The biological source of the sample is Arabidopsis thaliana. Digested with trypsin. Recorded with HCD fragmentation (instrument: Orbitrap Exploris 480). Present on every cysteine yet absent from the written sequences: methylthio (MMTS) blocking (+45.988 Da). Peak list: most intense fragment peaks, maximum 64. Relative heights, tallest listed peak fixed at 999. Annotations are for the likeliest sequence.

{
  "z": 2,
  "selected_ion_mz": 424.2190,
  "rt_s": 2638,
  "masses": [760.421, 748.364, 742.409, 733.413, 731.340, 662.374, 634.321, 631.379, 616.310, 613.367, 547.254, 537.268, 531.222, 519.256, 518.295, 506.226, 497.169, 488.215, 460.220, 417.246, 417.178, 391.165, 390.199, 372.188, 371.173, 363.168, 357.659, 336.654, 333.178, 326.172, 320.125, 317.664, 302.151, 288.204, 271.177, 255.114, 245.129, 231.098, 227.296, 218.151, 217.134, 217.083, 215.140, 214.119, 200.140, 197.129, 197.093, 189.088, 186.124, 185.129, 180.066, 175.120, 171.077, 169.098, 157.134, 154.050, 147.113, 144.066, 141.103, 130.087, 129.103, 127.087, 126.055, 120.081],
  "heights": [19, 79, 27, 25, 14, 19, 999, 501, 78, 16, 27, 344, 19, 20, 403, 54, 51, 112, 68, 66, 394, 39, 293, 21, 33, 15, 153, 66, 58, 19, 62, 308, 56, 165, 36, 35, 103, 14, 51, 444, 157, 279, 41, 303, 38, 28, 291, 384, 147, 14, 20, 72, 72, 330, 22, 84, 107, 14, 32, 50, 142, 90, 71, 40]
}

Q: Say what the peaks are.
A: y_1 147.113, y_2 218.151, y_3 333.178, y_4 390.199, y_5 537.268, y_6 634.321, y_6^2 317.664, y_7 748.364, b_2 214.119, y_1-H2O 129.103, y_1-NH3 130.087, y_2-H2O 200.140, y_4-H2O 372.188, y_5-H2O 519.256, y_6-H2O 616.310, y_7-NH3 731.340, b_2-NH3 197.093, a_2 186.124, internal-PF-CO 217.134, internal-PF 245.129, internal-PFG 302.151, internal-FGD 320.125, internal-FGDA 391.165, internal-PFGD 417.178, internal-PFGDA 488.215, Imm-F 120.081

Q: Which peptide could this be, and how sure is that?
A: VNPFGDAK (99%)

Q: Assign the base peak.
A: Ion: y_6. m/z: 634.321. Corresponds to the last 6 residues (PFGDAK), charge 1+.

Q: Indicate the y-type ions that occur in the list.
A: y1, y2, y3, y4, y5, y6 and y7.